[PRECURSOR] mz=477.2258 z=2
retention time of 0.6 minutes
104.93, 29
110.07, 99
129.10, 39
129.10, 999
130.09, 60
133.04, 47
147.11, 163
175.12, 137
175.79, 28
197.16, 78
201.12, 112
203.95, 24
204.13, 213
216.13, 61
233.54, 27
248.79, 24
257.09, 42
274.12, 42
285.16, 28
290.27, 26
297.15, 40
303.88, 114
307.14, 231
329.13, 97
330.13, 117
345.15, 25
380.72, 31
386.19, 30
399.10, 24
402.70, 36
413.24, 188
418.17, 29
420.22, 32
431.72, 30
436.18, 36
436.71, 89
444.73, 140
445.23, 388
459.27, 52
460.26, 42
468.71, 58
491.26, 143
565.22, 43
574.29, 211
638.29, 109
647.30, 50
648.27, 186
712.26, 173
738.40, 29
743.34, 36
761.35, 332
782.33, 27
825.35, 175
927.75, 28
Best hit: KLM[Oxidation]EEC[Carbamidomethyl]K
Posterior probability: 0.99
Modified residues: oxidation on M3 and carbamidomethylation on C6 | Chemical formula: C38H68N10O14S2 | Share of listed intensity explained: 47% | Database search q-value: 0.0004 | Species: Homo sapiens | Residues whose order the peaks leave open: none
Peak assignments: 147.11 [y1] | 307.14 [y2] | 436.18 [y3] | 565.22 [y4] | 712.26 [y5] | 825.35 [y6] | 647.30 [b5] | 129.10 [y1-H2O] | 130.09 [y1-NH3] | 418.17 [y3-H2O] | 274.12 [y4-H2O^2] | 648.27 [y5-CH4SO] | 761.35 [y6-CH4SO] | 743.34 [b6-CH4SO] | 468.71 [prec-NH3^2] | 133.04 [imm(C(cam))]

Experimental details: The biological source of the sample is Homo sapiens. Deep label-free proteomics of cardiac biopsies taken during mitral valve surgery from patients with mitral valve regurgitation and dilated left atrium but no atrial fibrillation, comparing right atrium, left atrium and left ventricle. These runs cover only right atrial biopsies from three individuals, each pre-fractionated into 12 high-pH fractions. Experimental condition: material: right atrium biopsy; clinical group: mitral valve regurgitation; fraction: 10. Digested with trypsin. The measurements used Q Exactive as the mass spectrometer and HCD for fragmentation.